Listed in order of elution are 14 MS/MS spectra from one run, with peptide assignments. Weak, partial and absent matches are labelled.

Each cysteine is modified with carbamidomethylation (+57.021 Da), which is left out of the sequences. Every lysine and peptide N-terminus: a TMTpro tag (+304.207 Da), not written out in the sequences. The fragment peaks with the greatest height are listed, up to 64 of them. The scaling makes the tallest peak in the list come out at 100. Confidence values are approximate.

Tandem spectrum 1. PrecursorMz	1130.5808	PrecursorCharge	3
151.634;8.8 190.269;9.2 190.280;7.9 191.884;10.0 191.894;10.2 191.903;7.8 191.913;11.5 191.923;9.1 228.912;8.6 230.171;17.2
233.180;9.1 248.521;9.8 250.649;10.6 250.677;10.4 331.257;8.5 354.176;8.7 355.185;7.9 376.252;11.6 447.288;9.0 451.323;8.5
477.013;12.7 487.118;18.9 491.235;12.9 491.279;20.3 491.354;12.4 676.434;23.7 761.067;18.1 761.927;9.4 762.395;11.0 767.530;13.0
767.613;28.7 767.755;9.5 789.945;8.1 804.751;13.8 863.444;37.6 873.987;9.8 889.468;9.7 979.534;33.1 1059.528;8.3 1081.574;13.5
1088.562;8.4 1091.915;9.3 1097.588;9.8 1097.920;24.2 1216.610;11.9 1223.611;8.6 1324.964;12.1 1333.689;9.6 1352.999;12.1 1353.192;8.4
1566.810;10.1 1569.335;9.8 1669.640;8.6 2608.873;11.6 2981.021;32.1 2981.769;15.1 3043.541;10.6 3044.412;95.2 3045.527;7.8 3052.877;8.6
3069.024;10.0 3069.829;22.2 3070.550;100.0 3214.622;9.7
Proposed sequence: AAGQAADKEAGPAAAS(ph)PQESESPQK via the M+1 peak
P(correct): 0.90
Calculated mass: 3387.7129 Da
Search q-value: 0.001
Taxon: Mus musculus
Identified fragments:
ion	m/z
b1	376.252
b2	447.288
y1	451.323
y3	676.434
b11++	789.945
b13++	873.987
b7	889.468
y6	979.534
precursor-H3PO4+++	1097.588
precursor-H3PO4+++ 13C	1097.920
y9	1333.689

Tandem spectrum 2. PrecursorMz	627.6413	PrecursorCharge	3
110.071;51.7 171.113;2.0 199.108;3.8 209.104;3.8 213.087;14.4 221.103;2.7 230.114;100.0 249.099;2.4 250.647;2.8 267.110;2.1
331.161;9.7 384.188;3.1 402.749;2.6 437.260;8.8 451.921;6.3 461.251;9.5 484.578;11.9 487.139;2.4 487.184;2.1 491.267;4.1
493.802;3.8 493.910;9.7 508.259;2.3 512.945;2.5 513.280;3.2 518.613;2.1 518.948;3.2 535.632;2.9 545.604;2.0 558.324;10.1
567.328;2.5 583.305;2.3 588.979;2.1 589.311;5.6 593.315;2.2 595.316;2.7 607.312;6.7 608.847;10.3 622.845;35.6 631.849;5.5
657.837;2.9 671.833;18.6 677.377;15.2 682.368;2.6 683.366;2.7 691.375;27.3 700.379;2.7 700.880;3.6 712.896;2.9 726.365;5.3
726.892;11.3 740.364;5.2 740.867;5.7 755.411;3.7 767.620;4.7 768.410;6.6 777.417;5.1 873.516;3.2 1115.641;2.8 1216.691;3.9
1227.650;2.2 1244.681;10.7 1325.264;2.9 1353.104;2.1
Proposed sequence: LRTES(ph)IEEHATPN
P(correct): 0.95
Calculated mass: 1879.9002 Da
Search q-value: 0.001
Taxon: Mus musculus
Identified fragments:
ion	m/z
imm. H	110.071
int. TP-CO	171.113
int. TP	199.108
int. HA	209.104
y2-NH3	213.087
y2	230.114
int. EH-H2O	249.099
int. EH	267.110
y3	331.161
y4-H2O	384.188
b4++	402.749
b5-H3PO4++	437.260
b6-H3PO4++	493.802
b7-H3PO4++	558.324
b7++	607.312
b8-H3PO4++	622.845
b8++	671.833
b9-H3PO4++	691.375
b10-H3PO4++	726.892
b9++	740.364
b9++ 13C	740.867
b11-H3PO4++	777.417
b5-H3PO4	873.516
b7-H3PO4	1115.641
b8-H3PO4	1244.681

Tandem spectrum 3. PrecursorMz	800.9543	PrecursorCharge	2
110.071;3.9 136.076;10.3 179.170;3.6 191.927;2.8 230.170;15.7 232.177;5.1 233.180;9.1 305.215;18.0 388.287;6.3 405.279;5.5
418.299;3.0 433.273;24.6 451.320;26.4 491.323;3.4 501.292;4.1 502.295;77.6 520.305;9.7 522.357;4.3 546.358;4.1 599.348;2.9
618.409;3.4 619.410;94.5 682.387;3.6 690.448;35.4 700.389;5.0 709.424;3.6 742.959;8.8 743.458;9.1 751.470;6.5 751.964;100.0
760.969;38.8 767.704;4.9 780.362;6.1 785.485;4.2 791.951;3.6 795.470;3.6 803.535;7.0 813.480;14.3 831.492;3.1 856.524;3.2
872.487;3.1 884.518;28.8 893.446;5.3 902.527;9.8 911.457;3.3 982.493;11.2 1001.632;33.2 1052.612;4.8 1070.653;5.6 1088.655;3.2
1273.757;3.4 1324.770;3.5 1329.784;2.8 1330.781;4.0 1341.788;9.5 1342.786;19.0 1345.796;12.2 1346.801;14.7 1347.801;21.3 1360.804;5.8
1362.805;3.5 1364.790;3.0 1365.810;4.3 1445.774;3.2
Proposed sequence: QS(ph)PTLAPAK
P(correct): 0.99
Calculated mass: 1599.8883 Da
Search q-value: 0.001
Taxon: Mus musculus
Identified fragments:
ion	m/z
whole tag	305.215
a1	405.279
b1	433.273
y1	451.320
b2-H3PO4	502.295
y2	522.357
b3-H3PO4	599.348
y3	619.410
y4	690.448
b4-H3PO4	700.389
precursor-H3PO4++	751.964
b4-H2O	780.362
precursor-H2O++	791.951
y5	803.535
b5-H3PO4	813.480
b6-H3PO4	884.518
b5-H2O	893.446
b5	911.457
b6	982.493
y7	1001.632
b8-H3PO4	1052.612
y8-H3PO4	1070.653

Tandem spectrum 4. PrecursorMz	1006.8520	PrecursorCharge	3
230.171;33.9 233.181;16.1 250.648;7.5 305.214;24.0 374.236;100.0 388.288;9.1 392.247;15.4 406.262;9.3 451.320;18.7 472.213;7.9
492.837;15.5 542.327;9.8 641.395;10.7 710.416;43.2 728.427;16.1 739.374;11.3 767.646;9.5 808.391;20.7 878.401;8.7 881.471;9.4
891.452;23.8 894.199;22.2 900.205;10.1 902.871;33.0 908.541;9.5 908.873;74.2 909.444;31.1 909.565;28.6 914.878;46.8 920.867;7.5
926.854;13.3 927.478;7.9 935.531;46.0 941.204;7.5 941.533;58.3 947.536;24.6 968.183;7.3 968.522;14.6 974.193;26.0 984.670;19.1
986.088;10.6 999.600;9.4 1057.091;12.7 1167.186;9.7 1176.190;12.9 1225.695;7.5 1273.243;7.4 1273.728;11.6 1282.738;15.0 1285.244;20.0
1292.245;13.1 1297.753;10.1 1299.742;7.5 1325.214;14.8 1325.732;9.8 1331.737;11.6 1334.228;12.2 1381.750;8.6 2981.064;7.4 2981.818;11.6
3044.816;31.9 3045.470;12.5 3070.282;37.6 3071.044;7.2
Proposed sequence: S(ph)PAVS(ph)PSKTS(ph)EDTKK
P(correct): 0.55
Alternative assignments: S(ph)PAVS(ph)PS(ph)KTSEDTKK, probability 0.15; S(ph)PAVS(ph)PSKT(ph)SEDTKK, probability 0.10; S(ph)PAVSPS(ph)KTS(ph)EDTKK, probability 0.05
Taxon: Mus musculus
Identified fragments (top candidate):
ion	m/z
whole tag	305.214
y1	451.320
b1	472.213
y3++	492.837
b3-H3PO4	542.327
b4-H3PO4	641.395
b4	739.374
b5-H3PO4	808.391
precursor-H3PO4+++	974.193
y3	984.670
y10++	1057.091
y6-H3PO4	1297.753

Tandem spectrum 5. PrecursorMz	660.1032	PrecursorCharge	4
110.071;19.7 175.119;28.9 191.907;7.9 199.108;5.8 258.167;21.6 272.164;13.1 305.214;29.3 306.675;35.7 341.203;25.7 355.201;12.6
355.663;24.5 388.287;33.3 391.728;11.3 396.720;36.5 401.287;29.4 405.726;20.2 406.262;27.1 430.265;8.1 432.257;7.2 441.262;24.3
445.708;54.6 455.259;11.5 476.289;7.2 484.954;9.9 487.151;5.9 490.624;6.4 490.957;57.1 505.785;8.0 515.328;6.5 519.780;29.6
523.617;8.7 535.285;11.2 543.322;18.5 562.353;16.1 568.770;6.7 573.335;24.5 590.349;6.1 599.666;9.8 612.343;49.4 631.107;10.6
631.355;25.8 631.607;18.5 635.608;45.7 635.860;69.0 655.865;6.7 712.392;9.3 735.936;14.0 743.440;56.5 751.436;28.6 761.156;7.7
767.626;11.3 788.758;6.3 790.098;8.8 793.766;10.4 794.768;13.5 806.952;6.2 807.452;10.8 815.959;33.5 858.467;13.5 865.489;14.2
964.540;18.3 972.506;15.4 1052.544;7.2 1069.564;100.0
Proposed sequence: THSPT(ph)VEKPNN(deam)GLGDIIR
P(correct): 0.90
Calculated mass: 2636.3820 Da
Taxon: Mus musculus
Identified fragments:
ion	m/z
imm. H	110.071
y1	175.119
b2++	272.164
whole tag	305.214
b3-H2O++	306.675
b4-H2O++	355.201
y3	401.287
b5-H3PO4++	405.726
b1	406.262
b5-H2O++	445.708
b6-H3PO4++	455.259
a2	515.328
b7-H3PO4++	519.780
b8+++	523.617
y10++	535.285
b2	543.322
int. EK	562.353
b7++	568.770
y5	573.335
b3-H2O	612.343
precursor-H3PO4++++	635.608
precursor-H3PO4++++ 13C	635.860
b8-H3PO4++	735.936
y7	743.440
y11++	751.436
y12-H2O++	806.952
y12-NH3++	807.452
y12++	815.959
y8	858.467
y13++	865.489
y9	972.506
y10-NH3	1052.544
y10	1069.564

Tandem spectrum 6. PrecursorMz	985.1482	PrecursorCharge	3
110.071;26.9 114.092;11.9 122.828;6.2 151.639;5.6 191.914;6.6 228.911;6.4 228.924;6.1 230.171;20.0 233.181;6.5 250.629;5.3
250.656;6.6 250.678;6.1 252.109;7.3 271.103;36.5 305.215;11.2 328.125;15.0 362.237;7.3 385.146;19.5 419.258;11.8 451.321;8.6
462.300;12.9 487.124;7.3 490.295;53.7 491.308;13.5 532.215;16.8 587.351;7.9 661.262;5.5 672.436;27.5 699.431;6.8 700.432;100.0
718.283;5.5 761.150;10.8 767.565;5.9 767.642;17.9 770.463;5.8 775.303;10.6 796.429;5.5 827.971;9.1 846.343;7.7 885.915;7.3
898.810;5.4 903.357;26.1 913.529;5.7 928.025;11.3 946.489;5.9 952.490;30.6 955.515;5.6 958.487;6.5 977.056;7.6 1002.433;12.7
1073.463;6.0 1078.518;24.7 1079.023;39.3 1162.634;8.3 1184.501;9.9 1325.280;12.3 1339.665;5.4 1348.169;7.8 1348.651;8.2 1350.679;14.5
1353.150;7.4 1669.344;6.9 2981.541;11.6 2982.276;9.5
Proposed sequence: GGAPLPPS(ph)GSKDQAVGAGGEFGGHD
P(correct): 0.60
Alternative assignments: GGAPLPPSGS(ph)KDQAVGAGGEFGGHD, probability 0.35
Taxon: Mus musculus
Identified fragments (top candidate):
ion	m/z
imm. H	110.071
int. GGH	252.109
y2	271.103
whole tag	305.215
y3	328.125
b1	362.237
y4	385.146
b2	419.258
a3	462.300
b3	490.295
y5	532.215
b4	587.351
y6	661.262
a5	672.436
b5	700.432
y7	718.283
b11-H3PO4++	770.463
y8	775.303
b12-H3PO4++	827.971
y9	846.343
y10	903.357
precursor-H3PO4+++	952.490
b15-H3PO4++	977.056
y11	1002.433
y12	1073.463
y20-H3PO4++	1078.518
y20-H3PO4++ 13C	1079.023
b20-H3PO4++	1162.634
y13-NH3	1184.501

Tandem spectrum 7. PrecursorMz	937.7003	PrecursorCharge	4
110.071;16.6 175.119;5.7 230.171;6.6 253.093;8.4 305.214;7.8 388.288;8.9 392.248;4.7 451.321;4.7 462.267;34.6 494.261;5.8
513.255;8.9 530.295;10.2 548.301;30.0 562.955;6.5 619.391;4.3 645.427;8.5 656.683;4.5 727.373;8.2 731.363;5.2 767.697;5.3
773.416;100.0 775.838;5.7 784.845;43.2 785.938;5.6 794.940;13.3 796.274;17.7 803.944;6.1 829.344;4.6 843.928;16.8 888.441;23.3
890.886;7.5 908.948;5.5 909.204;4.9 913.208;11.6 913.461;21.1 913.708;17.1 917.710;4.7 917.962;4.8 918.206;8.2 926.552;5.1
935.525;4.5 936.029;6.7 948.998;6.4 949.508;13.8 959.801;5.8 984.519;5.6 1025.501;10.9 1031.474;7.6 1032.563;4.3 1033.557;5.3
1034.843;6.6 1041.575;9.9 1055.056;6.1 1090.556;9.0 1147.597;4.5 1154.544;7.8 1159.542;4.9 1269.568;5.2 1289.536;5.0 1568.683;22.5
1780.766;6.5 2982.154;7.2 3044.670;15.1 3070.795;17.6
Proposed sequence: SSS(ph)PTSHWKPLAPDPSDDEHDPVDSISR
P(correct): 0.60
Alternative assignments: SS(ph)SPTSHWKPLAPDPSDDEHDPVDSISR, probability 0.15; SSSPTS(ph)HWKPLAPDPSDDEHDPVDSISR, probability 0.05
Taxon: Mus musculus
Identified fragments (top candidate):
ion	m/z
imm. H	110.071
y1	175.119
int. HD	253.093
whole tag	305.214
b1	392.248
y4	462.267
int. PLAPD	494.261
y9++	513.255
b3-H3PO4	548.301
b9+++	562.955
int. WK	619.391
b12+++	656.683
b14+++	727.373
y7	773.416
y14-H2O++	775.838
y14++	784.845
b9-H3PO4++	794.940
b9++	843.928
y8	888.441
y16++	890.886
precursor-H3PO4++++	913.208
precursor-H3PO4++++ 13C	913.461
precursor-H3PO4++++ 13C2	913.708
b12-H3PO4++	935.525
b12-H3PO4++ 13C	936.029
b11++	948.998
b11++ 13C	949.508
b12++	984.519
y9	1025.501
y19++	1031.474
y25+++	1034.843
b14-H3PO4++	1041.575
b14++	1090.556
y10	1154.544
y11	1269.568
y14	1568.683
y16	1780.766

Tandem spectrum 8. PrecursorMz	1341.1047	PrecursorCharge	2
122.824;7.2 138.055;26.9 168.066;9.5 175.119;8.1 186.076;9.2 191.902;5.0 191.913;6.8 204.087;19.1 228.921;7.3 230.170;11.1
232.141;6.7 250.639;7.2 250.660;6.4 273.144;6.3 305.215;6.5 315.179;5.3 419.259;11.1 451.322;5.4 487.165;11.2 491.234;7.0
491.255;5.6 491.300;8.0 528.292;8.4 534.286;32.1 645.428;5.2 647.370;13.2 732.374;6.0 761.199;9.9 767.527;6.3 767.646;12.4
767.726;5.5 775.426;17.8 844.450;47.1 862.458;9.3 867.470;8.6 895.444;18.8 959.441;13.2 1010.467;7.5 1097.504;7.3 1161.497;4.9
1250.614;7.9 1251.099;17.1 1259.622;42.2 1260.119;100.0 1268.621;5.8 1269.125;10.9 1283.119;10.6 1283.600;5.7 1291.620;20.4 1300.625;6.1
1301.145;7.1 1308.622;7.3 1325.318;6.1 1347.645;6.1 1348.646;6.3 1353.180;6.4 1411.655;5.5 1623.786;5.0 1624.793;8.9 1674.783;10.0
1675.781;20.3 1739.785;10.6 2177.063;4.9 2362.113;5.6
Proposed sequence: NDLQSPT(ph)EHISDYGFGGVM(ox)GR via the M+1 peak
P(correct): 0.75
Alternative assignments: NDLQS(ph)PTEHISDYGFGGVM(ox)GR via the M+1 peak, probability 0.25
Taxon: Mus musculus
Identified fragments (top candidate):
ion	m/z
y1	175.119
y2	232.141
whole tag	305.215
y3-CH4SO	315.179
b1	419.259
y6-CH4SO	528.292
b2	534.286
b3	647.370
b4	775.426
b5-H2O	844.450
b5	862.458
y9-CH4SO	895.444
y9	959.441
y10-CH4SO	1010.467
y11-CH4SO	1097.504
y11	1161.497
precursor-H3PO4++	1291.620
y13-CH4SO	1347.645
y13-CH4SO 13C	1348.646
y13	1411.655
b12-H3PO4	1623.786
b12-H3PO4 13C	1624.793

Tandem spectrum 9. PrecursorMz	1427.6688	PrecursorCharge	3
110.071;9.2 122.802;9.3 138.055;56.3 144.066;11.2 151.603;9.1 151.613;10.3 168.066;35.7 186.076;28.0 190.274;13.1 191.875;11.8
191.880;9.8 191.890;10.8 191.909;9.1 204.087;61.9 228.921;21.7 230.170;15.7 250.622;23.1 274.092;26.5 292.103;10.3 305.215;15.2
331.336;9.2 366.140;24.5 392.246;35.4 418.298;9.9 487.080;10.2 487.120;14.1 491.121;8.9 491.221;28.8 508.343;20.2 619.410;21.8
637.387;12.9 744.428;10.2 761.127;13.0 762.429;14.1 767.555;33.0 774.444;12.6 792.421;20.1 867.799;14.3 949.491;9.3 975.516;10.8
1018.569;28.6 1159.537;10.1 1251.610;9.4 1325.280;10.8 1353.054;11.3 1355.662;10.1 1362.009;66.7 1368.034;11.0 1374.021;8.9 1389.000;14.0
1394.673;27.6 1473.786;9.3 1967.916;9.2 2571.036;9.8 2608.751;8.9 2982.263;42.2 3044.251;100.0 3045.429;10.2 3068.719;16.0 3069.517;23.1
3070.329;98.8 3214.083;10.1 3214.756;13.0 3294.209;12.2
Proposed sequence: SPATTPDTT(ph)PARTPTDESTPTS(ph)EPNPFPFHEGK via the M+2 peak
P(correct): 0.10
Alternative assignments: SPATTPDT(ph)TPARTPTDESTPTS(ph)EPNPFPFHEGK via the M+2 peak, probability 0.10; SPATTPDTT(ph)PARTPTDEST(ph)PTSEPNPFPFHEGK via the M+2 peak, probability 0.10; SPATTPDTTPART(ph)PTDESTPTS(ph)EPNPFPFHEGK via the M+2 peak, probability 0.05
Identified fragments (top candidate):
ion	m/z
imm. H	110.071
whole tag	305.215
b1	392.246
y2	508.343
y3	637.387
b5-H2O	744.428
b5	762.429
y4	774.444
b13-H3PO4++	792.421
y6	1018.569
y10	1473.786
y14	1967.916

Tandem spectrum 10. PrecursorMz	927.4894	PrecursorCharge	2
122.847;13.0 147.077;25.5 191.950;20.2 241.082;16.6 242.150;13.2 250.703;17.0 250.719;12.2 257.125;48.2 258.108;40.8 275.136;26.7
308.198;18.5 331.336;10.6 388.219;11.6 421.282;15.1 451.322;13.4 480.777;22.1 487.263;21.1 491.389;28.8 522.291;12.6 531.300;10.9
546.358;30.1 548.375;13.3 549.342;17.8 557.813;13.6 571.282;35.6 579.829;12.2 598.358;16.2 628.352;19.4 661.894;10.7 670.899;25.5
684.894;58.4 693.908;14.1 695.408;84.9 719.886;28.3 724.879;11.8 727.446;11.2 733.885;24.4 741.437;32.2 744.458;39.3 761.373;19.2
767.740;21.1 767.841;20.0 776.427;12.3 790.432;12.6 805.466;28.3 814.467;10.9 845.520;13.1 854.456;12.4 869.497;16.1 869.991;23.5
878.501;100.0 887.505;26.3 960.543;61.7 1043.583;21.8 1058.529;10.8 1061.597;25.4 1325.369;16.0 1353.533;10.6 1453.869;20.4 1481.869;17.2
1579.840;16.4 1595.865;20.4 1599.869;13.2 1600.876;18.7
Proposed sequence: TTRLS(ph)DTPPLLQQ
P(correct): 0.50
Alternative assignments: T(ph)TRLSDTPPLLQQ, probability 0.25; TT(ph)RLSDTPPLLQQ, probability 0.20
Taxon: Mus musculus
Identified fragments (top candidate):
ion	m/z
y1	147.077
int. LQ	242.150
y2-H2O	257.125
y2-NH3	258.108
y2	275.136
int. PPL	308.198
y3	388.219
int. PPLL	421.282
b6-H3PO4++	480.777
b7-H3PO4++	531.300
int. PPLLQ	549.342
b7-H2O++	571.282
b8-H3PO4++	579.829
y5	598.358
b9-H3PO4++	628.352
b10-H3PO4++	684.894
y6	695.408
b10-H2O++	724.879
b10++	733.885
b11-H3PO4++	741.437
b11++	790.432
b12-H3PO4++	805.466
b5-H3PO4	845.520
b12++	854.456
precursor-H3PO4++	878.501
b6-H3PO4	960.543
b6	1058.529
b7-H3PO4	1061.597
b11-H3PO4	1481.869
b11	1579.840

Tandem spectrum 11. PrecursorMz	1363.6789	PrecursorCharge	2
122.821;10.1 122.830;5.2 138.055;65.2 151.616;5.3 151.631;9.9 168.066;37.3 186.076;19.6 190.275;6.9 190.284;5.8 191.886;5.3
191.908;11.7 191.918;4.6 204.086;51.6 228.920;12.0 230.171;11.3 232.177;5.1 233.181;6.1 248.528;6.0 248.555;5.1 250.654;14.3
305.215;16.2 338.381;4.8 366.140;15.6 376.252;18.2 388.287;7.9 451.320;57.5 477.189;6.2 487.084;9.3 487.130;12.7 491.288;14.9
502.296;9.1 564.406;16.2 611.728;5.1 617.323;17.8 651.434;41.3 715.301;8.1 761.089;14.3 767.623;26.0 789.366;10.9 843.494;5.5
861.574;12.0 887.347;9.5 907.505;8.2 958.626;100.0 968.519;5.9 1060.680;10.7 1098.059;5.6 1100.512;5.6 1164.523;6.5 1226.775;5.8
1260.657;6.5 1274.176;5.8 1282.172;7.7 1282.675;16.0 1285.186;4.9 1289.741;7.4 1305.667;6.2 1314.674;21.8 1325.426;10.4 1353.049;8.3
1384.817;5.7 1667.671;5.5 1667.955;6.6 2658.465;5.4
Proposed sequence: AGS(ph)DGDIM(ox)DSSTETPPISIK via the M+1 peak
P(correct): 0.99
Calculated mass: 2724.3062 Da
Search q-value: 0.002
Taxon: Mus musculus
Identified fragments:
ion	m/z
whole tag	305.215
b1	376.252
y1	451.320
b3-H3PO4	502.296
y2	564.406
b4-H3PO4	617.323
y3	651.434
b4	715.301
b6-H3PO4	789.366
y5	861.574
b6	887.347
y6	958.626
b9-H3PO4	1164.523

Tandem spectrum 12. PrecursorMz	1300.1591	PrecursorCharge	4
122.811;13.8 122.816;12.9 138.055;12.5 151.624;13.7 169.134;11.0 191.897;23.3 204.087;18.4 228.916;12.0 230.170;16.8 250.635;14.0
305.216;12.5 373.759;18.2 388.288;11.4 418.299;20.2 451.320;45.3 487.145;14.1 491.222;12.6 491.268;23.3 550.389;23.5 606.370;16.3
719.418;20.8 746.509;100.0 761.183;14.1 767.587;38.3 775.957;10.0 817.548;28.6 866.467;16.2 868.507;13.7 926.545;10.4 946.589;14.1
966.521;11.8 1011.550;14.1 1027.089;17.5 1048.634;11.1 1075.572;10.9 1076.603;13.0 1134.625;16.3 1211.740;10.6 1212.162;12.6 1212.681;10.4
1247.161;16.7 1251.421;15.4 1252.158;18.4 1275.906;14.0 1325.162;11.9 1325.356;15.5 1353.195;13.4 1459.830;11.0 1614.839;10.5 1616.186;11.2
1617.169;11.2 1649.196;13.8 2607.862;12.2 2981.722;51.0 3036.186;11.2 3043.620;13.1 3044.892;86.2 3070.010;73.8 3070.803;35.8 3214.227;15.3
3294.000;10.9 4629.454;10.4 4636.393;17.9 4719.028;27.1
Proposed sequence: LYKS(ph)EPELTTVAEVDES(ph)NGEEKSEPVSETEAPVVK via the M+1 peak
P(correct): 0.30
Alternative assignments: LYKS(ph)EPELTTVAEVDESN(deam)GEEKS(ph)EPVSETEAPVVK, probability 0.30; LYKS(ph)EPELT(ph)TVAEVDESNGEEKSEPVSETEAPVVK via the M+1 peak, probability 0.15; LYKS(ph)EPELTTVAEVDESNGEEKS(ph)EPVSETEAPVVK via the M+1 peak, probability 0.10
Taxon: Mus musculus
Identified fragments (top candidate):
ion	m/z
whole tag	305.216
y4++	373.759
b1	418.299
y1	451.320
y2	550.389
b5-H3PO4++	606.370
b7-H3PO4++	719.418
y4	746.509
b8-H3PO4++	775.957
y5	817.548
b9-H2O++	866.467
b11-H3PO4++	926.545
y6	946.589
b11-H2O++	966.521
b13++	1075.572
b5-H3PO4	1211.740
y17++	1212.162
y11	1459.830

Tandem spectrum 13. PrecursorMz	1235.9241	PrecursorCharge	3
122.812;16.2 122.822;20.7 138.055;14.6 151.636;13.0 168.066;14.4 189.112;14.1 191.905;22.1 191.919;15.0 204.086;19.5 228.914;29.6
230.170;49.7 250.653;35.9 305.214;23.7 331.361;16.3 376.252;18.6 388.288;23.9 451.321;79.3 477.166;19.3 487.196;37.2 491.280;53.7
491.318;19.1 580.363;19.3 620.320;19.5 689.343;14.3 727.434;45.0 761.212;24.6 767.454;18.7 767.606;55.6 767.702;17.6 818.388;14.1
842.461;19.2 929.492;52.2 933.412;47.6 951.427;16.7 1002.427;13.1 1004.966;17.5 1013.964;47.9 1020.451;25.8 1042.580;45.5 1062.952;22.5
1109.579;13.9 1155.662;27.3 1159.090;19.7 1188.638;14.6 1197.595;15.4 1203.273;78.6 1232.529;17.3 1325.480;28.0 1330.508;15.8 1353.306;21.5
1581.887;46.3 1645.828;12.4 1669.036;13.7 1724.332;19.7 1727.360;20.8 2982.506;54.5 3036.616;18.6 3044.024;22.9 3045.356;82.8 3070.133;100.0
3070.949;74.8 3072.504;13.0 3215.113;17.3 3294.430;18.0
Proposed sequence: ADESEDS(ph)PDSCKN(deam)GQLQILSDFEK
P(correct): 0.90
Calculated mass: 3704.7586 Da
Taxon: Mus musculus
Identified fragments:
ion	m/z
whole tag	305.214
b1	376.252
y1	451.321
b2	491.280
y2	580.363
b3	620.320
b4-H2O	689.343
y3	727.434
b5-H2O	818.388
y4	842.461
y5	929.492
b6-H2O	933.412
b6	951.427
b13-H3PO4++	1013.964
b7-H3PO4	1020.451
y6	1042.580
b13++	1062.952
y7	1155.662
y15++	1188.638
precursor-H3PO4+++	1203.273
b9-H3PO4	1232.529
b9	1330.508
y11	1581.887

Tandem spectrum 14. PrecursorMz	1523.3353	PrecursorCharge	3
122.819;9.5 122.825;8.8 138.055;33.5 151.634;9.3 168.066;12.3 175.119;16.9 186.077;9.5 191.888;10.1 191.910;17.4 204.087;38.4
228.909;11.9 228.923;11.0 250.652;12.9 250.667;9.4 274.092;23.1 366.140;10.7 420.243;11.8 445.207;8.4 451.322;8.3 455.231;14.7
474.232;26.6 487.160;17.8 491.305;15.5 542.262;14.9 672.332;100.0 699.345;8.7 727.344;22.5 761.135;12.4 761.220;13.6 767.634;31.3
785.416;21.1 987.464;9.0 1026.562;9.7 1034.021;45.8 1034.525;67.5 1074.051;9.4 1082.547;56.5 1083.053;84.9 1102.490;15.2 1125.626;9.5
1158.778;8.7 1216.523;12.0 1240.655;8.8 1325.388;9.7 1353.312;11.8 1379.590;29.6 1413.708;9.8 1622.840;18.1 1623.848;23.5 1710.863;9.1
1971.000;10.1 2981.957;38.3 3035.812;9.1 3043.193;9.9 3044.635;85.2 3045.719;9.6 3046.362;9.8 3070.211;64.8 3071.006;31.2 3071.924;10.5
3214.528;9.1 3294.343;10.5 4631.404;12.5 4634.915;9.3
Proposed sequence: DCFPYN(deam)NY(ph)PDSDDDTEAPPPYSPIGDDVQLLPTPSDR
P(correct): 0.85
Calculated mass: 4566.9535 Da
Taxon: Mus musculus
Identified fragments:
ion	m/z
y1	175.119
b1	420.243
int. PPYS	445.207
int. PPPY	455.231
y4	474.232
int. PPPYS	542.262
y6	672.332
a3	699.345
b3	727.344
y7	785.416
b5	987.464
y9	1026.562
y19++	1034.021
y19++ 13C	1034.525
y20-NH3++	1074.051
y20++	1082.547
y20++ 13C	1083.053
b6	1102.490
y10	1125.626
b7	1216.523
y11	1240.655
y15	1622.840
y15 13C	1623.848
b23	3043.193

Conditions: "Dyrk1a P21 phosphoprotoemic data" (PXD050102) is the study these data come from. This sample is of Mus musculus origin. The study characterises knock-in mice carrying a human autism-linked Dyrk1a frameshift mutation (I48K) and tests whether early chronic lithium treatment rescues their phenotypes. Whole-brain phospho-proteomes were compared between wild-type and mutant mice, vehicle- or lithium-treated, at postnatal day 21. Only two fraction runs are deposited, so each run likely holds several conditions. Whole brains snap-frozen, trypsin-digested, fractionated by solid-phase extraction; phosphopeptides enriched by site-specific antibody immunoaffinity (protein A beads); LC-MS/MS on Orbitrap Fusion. Sample details: material: whole brain; time: postnatal day 21; extract: phosphopeptide immunoaffinity enrichment. The peptides result from digestion with trypsin. Instrument: Orbitrap Fusion (fragmentation by HCD).